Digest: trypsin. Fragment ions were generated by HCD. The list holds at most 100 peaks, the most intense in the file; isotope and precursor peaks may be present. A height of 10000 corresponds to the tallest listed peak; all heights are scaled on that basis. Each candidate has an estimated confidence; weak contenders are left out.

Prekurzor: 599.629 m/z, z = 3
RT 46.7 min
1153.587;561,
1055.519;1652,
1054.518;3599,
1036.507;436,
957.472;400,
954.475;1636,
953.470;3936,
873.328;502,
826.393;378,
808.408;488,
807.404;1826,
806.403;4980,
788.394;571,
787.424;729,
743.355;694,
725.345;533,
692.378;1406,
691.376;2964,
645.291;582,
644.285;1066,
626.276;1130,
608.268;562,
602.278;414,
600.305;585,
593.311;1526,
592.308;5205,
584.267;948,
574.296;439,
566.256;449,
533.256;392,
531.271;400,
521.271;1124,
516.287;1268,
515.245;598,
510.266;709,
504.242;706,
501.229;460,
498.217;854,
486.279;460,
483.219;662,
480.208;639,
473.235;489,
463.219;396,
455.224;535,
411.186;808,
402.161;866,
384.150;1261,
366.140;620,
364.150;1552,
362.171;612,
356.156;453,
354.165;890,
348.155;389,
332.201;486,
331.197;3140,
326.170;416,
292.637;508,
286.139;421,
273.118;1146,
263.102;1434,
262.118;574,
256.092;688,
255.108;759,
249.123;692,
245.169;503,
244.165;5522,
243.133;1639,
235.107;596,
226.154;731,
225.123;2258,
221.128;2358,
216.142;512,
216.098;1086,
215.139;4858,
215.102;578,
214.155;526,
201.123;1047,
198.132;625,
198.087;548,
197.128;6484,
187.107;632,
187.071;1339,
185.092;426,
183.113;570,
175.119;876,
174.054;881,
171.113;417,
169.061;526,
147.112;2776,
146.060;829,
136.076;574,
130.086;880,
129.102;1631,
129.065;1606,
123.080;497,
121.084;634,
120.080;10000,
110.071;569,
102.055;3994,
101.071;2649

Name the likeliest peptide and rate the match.
EIEGSQVTFDVAW[+3.9949]SPK
Confidence in the match: 0.90
Lower-ranked matches: none

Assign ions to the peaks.
  101.071 imm(Q)
  102.055 a1
  120.080 imm(F)
  121.084 imm(F) iso1
  129.102 y1-H2O
  130.086 y1-NH3
  147.112 y1
  169.061 internal EG-H2O
  171.113 internal VA
  183.113 internal VT-H2O
  185.092 internal SP
  187.071 internal EG
  187.107 internal DV-CO
  198.087 internal SQ-H2O
  201.123 internal VT
  215.102 internal DV
  215.139 a2
  216.098 internal SQ
  216.142 a2 iso1
  221.128 internal TF-CO
  225.123 b2-H2O
  226.154 y2-H2O
  235.107 internal FD-CO
  243.133 b2
  244.165 y2
  245.169 y2 iso1
  249.123 internal TF
  255.108 internal GSQ-H2O
  262.118 internal AW[+3.9949]
  263.102 internal FD
  273.118 internal GSQ
  286.139 internal DVA
  331.197 y3
  332.201 y3 iso1
  354.165 b3-H2O
  362.171 internal FDV
  364.150 internal TFD
  402.161 internal EGSQ
  411.186 b4-H2O
  463.219 internal VTFD
  498.217 b5-H2O
  504.242 y4-NH3
  521.271 y4
  574.296 y5-H2O
  592.308 y5
  593.311 y5 iso1
  626.276 b6-H2O
  644.285 b6
  645.291 b6 iso1
  691.376 y6
  692.378 y6 iso1
  725.345 b7-H2O
  743.355 b7
  788.394 y7-H2O
  806.403 y7
  807.404 y7 iso1
  808.408 y7 iso2
  826.393 b8-H2O
  953.470 y8
  954.475 y8 iso1
  1036.507 y9-H2O
  1054.518 y9
  1055.519 y9 iso1
  1153.587 y10

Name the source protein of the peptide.
Di-N-acetylchitobiase (Ctbs, Q8R242), residues 154 to 169.

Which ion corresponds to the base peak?
The ion observed at m/z 120.080 is imm(F). It represents the immonium ion of phenylalanine.

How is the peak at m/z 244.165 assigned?
You are looking at y2 at m/z 244.165, which corresponds to the last 2 residues (PK), charge 1+.